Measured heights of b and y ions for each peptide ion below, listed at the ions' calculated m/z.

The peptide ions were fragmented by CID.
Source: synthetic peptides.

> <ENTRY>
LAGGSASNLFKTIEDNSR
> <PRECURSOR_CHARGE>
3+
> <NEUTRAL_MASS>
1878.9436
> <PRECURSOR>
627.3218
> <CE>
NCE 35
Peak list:
> 1336.686 1 y(11)
> 1260.695 1 b(13)
> 1222.643 1 y(10)
> 1147.611 1 b(12)
> 1109.559 1 y(9)
> 1046.563 1 b(11)
> 962.490 1 y(8)
> 918.468 1 b(10)
> 883.937 18 y(17)^2
> 853.423 1 b(17)^2
> 848.418 100 y(16)^2
> 834.395 3 y(7)
> 819.908 4 y(15)^2
> 809.907 3 b(16)^2
> 791.397 6 y(14)^2
> 771.400 1 b(9)
> 752.886 1 b(15)^2
> 747.881 7 y(13)^2
> 733.348 1 y(6)
> 712.362 5 y(12)^2
> 695.372 2 b(14)^2
> 668.846 1 y(11)^2
> 658.315 1 b(8)
> 630.851 1 b(13)^2
> 620.263 10 y(5)
> 611.825 1 y(10)^2
> 574.309 4 b(12)^2
> 555.283 2 y(9)^2
> 544.273 1 b(7)
> 523.785 1 b(11)^2
> 491.221 2 y(4)
> 481.749 1 y(8)^2
> 457.241 1 b(6)
> 417.701 1 y(7)^2
> 386.203 1 b(5)
> 376.194 1 y(3)
> 367.177 1 y(6)^2
> 299.171 1 b(4)
> 262.151 1 y(2)
> 246.114 1 y(4)^2
> 242.150 1 b(3)
> 185.128 2 b(2)
$$$$

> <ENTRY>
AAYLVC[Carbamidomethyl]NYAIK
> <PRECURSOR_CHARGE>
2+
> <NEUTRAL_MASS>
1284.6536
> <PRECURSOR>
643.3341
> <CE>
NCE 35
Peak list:
> 1143.587 3 y(9)
> 1139.555 29 b(10)
> 1026.471 9 b(9)
> 980.523 20 y(8)
> 955.434 7 b(8)
> 867.439 46 y(7)
> 792.371 4 b(7)
> 768.371 100 y(6)
> 678.328 23 b(6)
> 608.340 37 y(5)
> 572.297 44 y(9)^2
> 518.297 46 b(5)
> 494.297 11 y(4)
> 490.765 5 y(8)^2
> 434.223 1 y(7)^2
> 419.229 28 b(4)
> 331.234 11 y(3)
> 306.145 15 b(3)
> 260.197 4 y(2)
$$$$

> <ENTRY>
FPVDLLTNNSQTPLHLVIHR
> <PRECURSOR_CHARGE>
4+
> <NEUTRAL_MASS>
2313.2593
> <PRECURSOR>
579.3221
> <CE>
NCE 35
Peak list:
> 1229.616 1 b(11)
> 1101.557 1 b(10)
> 1085.658 1 y(9)
> 1070.581 1 b(19)^2
> 1014.525 7 b(9)
> 986.042 1 y(17)^2
> 984.610 1 y(8)
> 945.510 1 b(17)^2
> 928.529 1 y(16)^2
> 900.483 7 b(8)
> 895.975 2 b(16)^2
> 887.557 1 y(7)
> 871.987 1 y(15)^2
> 839.433 1 b(15)^2
> 815.445 4 y(14)^2
> 786.440 10 b(7)
> 774.473 1 y(6)
> 764.921 14 y(13)^2
> 723.071 2 y(19)^3
> 714.057 2 b(19)^3
> 707.899 32 y(12)^2
> 690.720 4 y(18)^3
> 685.392 41 b(6)
> 657.697 8 y(17)^3
> 650.878 67 y(11)^2
> 637.414 3 y(5)
> 607.362 100 y(10)^2
> 572.308 13 b(5)
> 543.966 61 y(14)^3
> 543.333 52 y(9)^2
> 524.330 7 y(4)
> 510.283 18 y(13)^3
> 492.809 38 y(8)^2
> 472.269 13 y(12)^3
> 459.224 3 b(4)
> 444.282 2 y(7)^2
> 434.254 9 y(11)^3
> 425.262 8 y(3)
> 405.244 9 y(10)^3
> 387.740 2 y(6)^2
> 362.557 2 y(9)^3
> 344.197 4 b(3)
> 328.875 4 y(8)^3
> 319.211 2 y(5)^2
> 312.178 3 y(2)
> 258.829 1 y(6)^3
> 245.128 3 b(2)
> 213.143 1 y(5)^3
> 213.135 1 y(3)^2
> 175.448 1 y(4)^3
> 175.119 1 y(1)
$$$$

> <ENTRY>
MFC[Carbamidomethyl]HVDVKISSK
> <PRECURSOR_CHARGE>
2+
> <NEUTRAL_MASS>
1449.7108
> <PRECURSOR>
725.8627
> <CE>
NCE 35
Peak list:
> 1319.678 3 y(11)
> 1304.613 8 b(11)
> 1217.581 13 b(10)
> 1172.609 19 y(10)
> 1130.549 23 b(9)
> 1017.464 20 b(8)
> 1012.579 80 y(9)
> 889.370 61 b(7)
> 875.520 69 y(8)
> 790.301 71 b(6)
> 776.451 86 y(7)
> 675.274 58 b(5)
> 661.424 100 y(6)
> 660.342 42 y(11)^2
> 652.810 15 b(11)^2
> 609.294 8 b(10)^2
> 586.808 83 y(10)^2
> 576.206 27 b(4)
> 565.778 7 b(9)^2
> 562.356 29 y(5)
> 509.236 3 b(8)^2
> 506.793 14 y(9)^2
> 445.188 4 b(7)^2
> 439.147 25 b(3)
> 438.263 2 y(8)^2
> 434.261 27 y(4)
> 388.729 1 y(7)^2
> 331.216 4 y(6)^2
> 321.177 29 y(3)
> 279.116 6 b(2)
> 234.145 6 y(2)
$$$$

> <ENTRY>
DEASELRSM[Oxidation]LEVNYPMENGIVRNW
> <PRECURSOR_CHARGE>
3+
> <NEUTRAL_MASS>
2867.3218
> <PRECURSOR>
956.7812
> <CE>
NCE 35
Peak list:
> 1881.836 1 b(16)
> 1833.895 1 y(15)
> 1750.795 1 b(15)
> 1720.811 1 y(14)
> 1653.742 11 b(14)
> 1591.769 1 y(13)
> 1492.700 6 y(12)
> 1490.679 7 b(13)
> 1378.657 8 y(11)
> 1376.636 11 b(12)
> 1332.623 17 b(23)^2
> 1312.633 3 y(22)^2
> 1277.568 15 b(11)
> 1275.602 36 b(22)^2
> 1233.599 3 y(20)^2
> 1215.594 56 y(10)
> 1197.551 37 b(21)^2
> 1169.078 2 y(19)^2
> 1148.525 28 b(10)
> 1148.017 28 b(20)^2
> 1118.541 4 y(9)
> 1112.536 6 y(18)^2
> 1091.475 5 b(19)^2
> 1062.964 4 b(18)^2
> 1035.441 7 b(9)
> 1034.485 3 y(17)^2
> 1005.943 3 b(17)^2
> 990.969 2 y(16)^2
> 987.501 8 y(8)
> 917.451 5 y(15)^2
> 888.406 4 b(8)
> 875.901 5 b(15)^2
> 860.909 5 y(14)^2
> 858.458 12 y(7)
> 827.375 100 b(14)^2
> 801.374 8 b(7)
> 796.388 10 y(13)^2
> 746.854 13 y(12)^2
> 745.843 12 b(13)^2
> 744.415 9 y(6)
> 689.832 17 y(11)^2
> 688.822 9 b(12)^2
> 687.394 4 y(5)
> 645.273 2 b(6)
> 639.288 10 b(11)^2
> 608.301 29 y(10)^2
> 574.310 17 y(4)
> 532.189 1 b(5)
> 518.224 1 b(9)^2
> 494.254 1 y(8)^2
> 475.241 20 y(3)
> 403.146 1 b(4)
> 401.190 1 b(7)^2
> 344.200 1 y(5)^2
> 319.140 3 y(2)
> 316.114 1 b(3)
$$$$

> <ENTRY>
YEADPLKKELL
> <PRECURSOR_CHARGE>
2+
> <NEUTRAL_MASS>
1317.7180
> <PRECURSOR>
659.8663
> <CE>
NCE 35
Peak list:
> 1187.631 2 b(10)
> 1155.662 1 y(10)
> 1074.547 9 b(9)
> 1026.619 13 y(9)
> 955.582 10 y(8)
> 945.504 11 b(8)
> 840.555 84 y(7)
> 817.409 5 b(7)
> 743.503 5 y(6)
> 689.314 6 b(6)
> 630.419 12 y(5)
> 594.319 100 b(10)^2
> 578.335 15 y(10)^2
> 576.230 16 b(5)
> 537.777 14 b(9)^2
> 513.813 56 y(9)^2
> 502.324 19 y(4)
> 479.177 39 b(4)
> 478.295 5 y(8)^2
> 473.256 5 b(8)^2
> 420.781 24 y(7)^2
> 409.208 2 b(7)^2
> 374.229 1 y(3)
> 372.255 3 y(6)^2
> 364.150 13 b(3)
> 293.113 51 b(2)
> 245.186 5 y(2)
$$$$

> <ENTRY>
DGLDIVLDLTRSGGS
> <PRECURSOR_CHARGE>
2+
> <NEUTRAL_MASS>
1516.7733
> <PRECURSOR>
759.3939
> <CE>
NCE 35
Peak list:
> 1412.738 1 b(14)
> 1355.717 6 b(13)
> 1345.732 1 y(13)
> 1298.695 17 b(12)
> 1232.648 6 y(12)
> 1211.663 100 b(11)
> 1117.621 6 y(11)
> 1055.562 42 b(10)
> 1004.537 45 y(10)
> 954.514 30 b(9)
> 905.469 49 y(9)
> 841.430 15 b(8)
> 792.385 42 y(8)
> 726.403 24 b(7)
> 706.873 51 b(14)^2
> 701.880 1 y(14)^2
> 678.362 27 b(13)^2
> 677.358 14 y(7)
> 673.370 1 y(13)^2
> 649.851 5 b(12)^2
> 616.828 1 y(12)^2
> 613.319 33 b(6)
> 564.274 35 y(6)
> 559.314 1 y(11)^2
> 514.251 20 b(5)
> 502.772 1 y(10)^2
> 463.226 51 y(5)
> 453.238 1 y(9)^2
> 401.167 13 b(4)
> 396.696 1 y(8)^2
> 339.182 1 y(7)^2
> 307.125 19 y(4)
> 286.140 3 b(3)
> 220.093 1 y(3)
$$$$

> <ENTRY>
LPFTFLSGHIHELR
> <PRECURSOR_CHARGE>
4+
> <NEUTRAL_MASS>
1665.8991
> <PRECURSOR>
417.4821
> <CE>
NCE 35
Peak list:
> 1061.585 1 y(9)
> 1000.525 1 b(9)
> 863.466 1 b(8)
> 861.469 1 y(7)
> 777.415 1 y(13)^2
> 728.888 1 y(12)^2
> 719.413 3 b(6)
> 667.389 1 y(5)
> 655.354 6 y(11)^2
> 625.838 1 b(11)^2
> 606.329 26 b(5)
> 604.830 11 y(10)^2
> 557.308 1 b(10)^2
> 554.305 2 y(4)
> 531.296 23 y(9)^2
> 518.612 71 y(13)^3
> 500.766 1 b(9)^2
> 486.261 18 y(12)^3
> 474.754 100 y(8)^2
> 460.575 2 b(12)^3
> 459.260 6 b(4)
> 437.239 1 y(11)^3
> 431.238 7 y(7)^2
> 417.246 1 y(3)
> 403.556 4 y(10)^3
> 402.727 5 y(6)^2
> 358.213 1 b(3)
> 354.533 11 y(9)^3
> 334.198 1 y(5)^2
> 316.839 12 y(8)^3
> 288.203 6 y(2)
> 277.656 1 y(4)^2
> 268.821 1 y(6)^3
> 223.134 1 y(5)^3
> 211.144 3 b(2)
> 209.126 1 y(3)^2
> 185.440 1 y(4)^3
> 175.119 1 y(1)
> 144.605 1 y(2)^2
$$$$

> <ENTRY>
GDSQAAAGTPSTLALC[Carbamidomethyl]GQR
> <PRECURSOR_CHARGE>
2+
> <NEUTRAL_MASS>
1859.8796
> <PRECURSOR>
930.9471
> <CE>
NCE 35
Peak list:
> 1688.839 1 y(17)
> 1686.775 2 b(18)
> 1558.717 1 b(17)
> 1501.695 2 b(16)
> 1473.748 3 y(15)
> 1402.711 10 y(14)
> 1341.664 5 b(15)
> 1331.674 22 y(13)
> 1260.636 47 y(12)
> 1228.580 4 b(14)
> 1203.615 15 y(11)
> 1157.543 5 b(13)
> 1102.567 100 y(10)
> 1044.459 1 b(12)
> 1005.515 2 y(9)
> 943.412 1 b(11)
> 918.483 3 y(8)
> 856.380 1 b(10)
> 844.923 3 y(17)^2
> 817.435 5 y(7)
> 801.407 2 y(16)^2
> 759.327 19 b(9)
> 737.378 2 y(15)^2
> 704.351 15 y(6)
> 701.859 1 y(14)^2
> 666.340 1 y(13)^2
> 658.279 4 b(8)
> 633.314 10 y(5)
> 602.311 3 y(11)^2
> 601.258 13 b(7)
> 530.221 7 b(6)
> 520.230 13 y(4)
> 503.261 1 y(9)^2
> 459.183 3 b(5)
> 388.146 1 b(4)
> 360.199 3 y(3)
> 303.178 1 y(2)
> 260.088 1 b(3)
$$$$

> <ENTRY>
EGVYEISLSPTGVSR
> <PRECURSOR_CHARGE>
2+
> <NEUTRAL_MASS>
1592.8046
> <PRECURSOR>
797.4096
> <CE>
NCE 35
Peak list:
> 1419.700 2 b(14)
> 1332.668 9 b(13)
> 1308.679 3 y(12)
> 1233.600 2 b(12)
> 1176.578 1 b(11)
> 1145.616 11 y(11)
> 1075.531 2 b(10)
> 1016.573 18 y(10)
> 978.478 17 b(9)
> 903.489 57 y(9)
> 891.446 22 b(8)
> 816.457 16 y(8)
> 778.362 14 b(7)
> 704.378 47 y(13)^2
> 703.373 100 y(7)
> 691.330 29 b(6)
> 654.843 3 y(12)^2
> 616.341 59 y(6)
> 578.246 12 b(5)
> 573.312 2 y(11)^2
> 519.289 3 y(5)
> 452.248 3 y(9)^2
> 449.203 5 b(4)
> 418.241 6 y(4)
> 361.219 2 y(3)
> 352.190 1 y(7)^2
> 286.140 3 b(3)
> 262.151 7 y(2)
$$$$

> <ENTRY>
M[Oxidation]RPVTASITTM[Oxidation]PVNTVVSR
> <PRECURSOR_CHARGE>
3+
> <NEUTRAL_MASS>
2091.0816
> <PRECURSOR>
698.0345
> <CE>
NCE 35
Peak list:
> 1417.718 1 b(13)
> 1221.597 12 b(11)
> 1220.630 5 y(11)
> 1119.583 6 y(10)
> 1074.561 5 b(10)
> 1018.535 23 y(9)
> 973.514 12 b(9)
> 959.492 8 b(18)^2
> 915.976 20 b(17)^2
> 894.980 1 y(17)^2
> 872.466 51 b(8)
> 871.500 100 y(8)
> 866.442 17 b(16)^2
> 846.453 1 y(16)^2
> 816.908 7 b(15)^2
> 796.919 3 y(15)^2
> 774.447 3 y(7)
> 766.384 3 b(14)^2
> 759.382 6 b(7)
> 746.395 1 y(14)^2
> 709.363 6 b(13)^2
> 675.378 22 y(6)
> 672.350 6 b(6)
> 667.361 8 y(12)^2
> 659.828 3 b(12)^2
> 611.302 79 b(11)^2
> 601.313 3 b(5)
> 561.336 6 y(5)
> 560.295 16 y(10)^2
> 537.784 4 b(10)^2
> 509.771 12 y(9)^2
> 500.265 2 b(4)
> 487.260 7 b(9)^2
> 460.288 4 y(4)
> 436.737 8 b(8)^2
> 436.253 21 y(8)^2
> 401.197 1 b(3)
> 387.727 1 y(7)^2
> 380.195 2 b(7)^2
> 361.219 9 y(3)
> 338.193 1 y(6)^2
> 304.144 1 b(2)
> 301.160 2 b(5)^2
> 281.171 1 y(5)^2
> 262.151 6 y(2)
> 230.648 1 y(4)^2
$$$$

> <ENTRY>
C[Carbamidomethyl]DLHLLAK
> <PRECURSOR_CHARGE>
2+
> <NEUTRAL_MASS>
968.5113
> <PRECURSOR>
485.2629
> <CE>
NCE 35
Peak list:
> 823.413 100 b(7)
> 809.488 9 y(7)
> 752.376 64 b(6)
> 694.461 89 y(6)
> 639.292 40 b(5)
> 581.377 83 y(5)
> 526.208 23 b(4)
> 444.318 67 y(4)
> 412.210 12 b(7)^2
> 405.248 17 y(7)^2
> 389.149 31 b(3)
> 376.692 5 b(6)^2
> 347.734 31 y(6)^2
> 331.234 37 y(3)
> 320.150 4 b(5)^2
> 291.192 8 y(5)^2
> 276.065 48 b(2)
> 218.150 34 y(2)
> 147.113 23 y(1)
$$$$